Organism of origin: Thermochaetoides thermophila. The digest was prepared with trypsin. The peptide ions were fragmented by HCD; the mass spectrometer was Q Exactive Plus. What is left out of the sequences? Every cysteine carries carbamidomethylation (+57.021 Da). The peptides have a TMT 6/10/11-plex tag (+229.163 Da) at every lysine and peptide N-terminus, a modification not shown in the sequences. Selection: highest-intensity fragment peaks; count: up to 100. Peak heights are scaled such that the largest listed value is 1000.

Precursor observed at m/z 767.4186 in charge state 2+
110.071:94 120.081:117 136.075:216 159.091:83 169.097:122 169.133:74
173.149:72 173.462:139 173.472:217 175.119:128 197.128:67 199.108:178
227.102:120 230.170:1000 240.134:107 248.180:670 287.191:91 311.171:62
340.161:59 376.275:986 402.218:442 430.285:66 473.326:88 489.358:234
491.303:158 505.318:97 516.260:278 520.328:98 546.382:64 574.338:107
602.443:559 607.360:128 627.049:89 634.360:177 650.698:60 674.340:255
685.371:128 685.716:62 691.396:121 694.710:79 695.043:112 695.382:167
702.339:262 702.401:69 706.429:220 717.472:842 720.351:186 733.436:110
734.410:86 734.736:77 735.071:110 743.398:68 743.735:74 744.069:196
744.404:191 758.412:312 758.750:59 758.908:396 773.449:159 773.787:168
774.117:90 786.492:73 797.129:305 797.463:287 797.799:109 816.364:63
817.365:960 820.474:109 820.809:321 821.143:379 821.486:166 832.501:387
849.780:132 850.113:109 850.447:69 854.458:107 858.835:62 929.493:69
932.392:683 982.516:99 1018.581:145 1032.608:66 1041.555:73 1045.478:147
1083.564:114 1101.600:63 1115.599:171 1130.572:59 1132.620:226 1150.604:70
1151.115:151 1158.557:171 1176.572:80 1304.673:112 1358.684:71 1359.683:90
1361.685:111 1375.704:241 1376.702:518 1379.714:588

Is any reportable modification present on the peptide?
Yes, deamidation on N5.

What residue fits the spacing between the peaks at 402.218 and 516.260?
gap=114.042; residue=asparagine (N); residue mass=114.043

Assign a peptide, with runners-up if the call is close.
  GDNWN[Deamidated]DLLK	secure, 99%

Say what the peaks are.
376.275 [y1 +K] | 489.358 [y2 +L] | 602.443 [y3 +L] | 717.472 [y4 +D] | 832.501 [y5 +N[Deamidated]] | 1018.581 [y6 +W] | 1132.620 [y7 +N] | 287.191 [b1 +G] | 402.218 [b2 +D] | 516.260 [b3 +N] | 702.339 [b4 +W] | 817.365 [b5 +N[Deamidated]] | 932.392 [b6 +D] | 1045.478 [b7 +L] | 1158.557 [b8 +L] | 1115.599 [y7-NH3] | 674.340 [a4] | 1130.572 [a8] | 758.412 [p-H2O^2+] | 758.908 [p-NH3^2+] | 159.091 [imm. W] | 230.170 [whole tag]

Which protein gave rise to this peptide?
Eukaryotic translation initiation factor 4E-like protein (CTHT_0058450, G0SCU4, Chaetomium thermophilum), residues 65 to 73.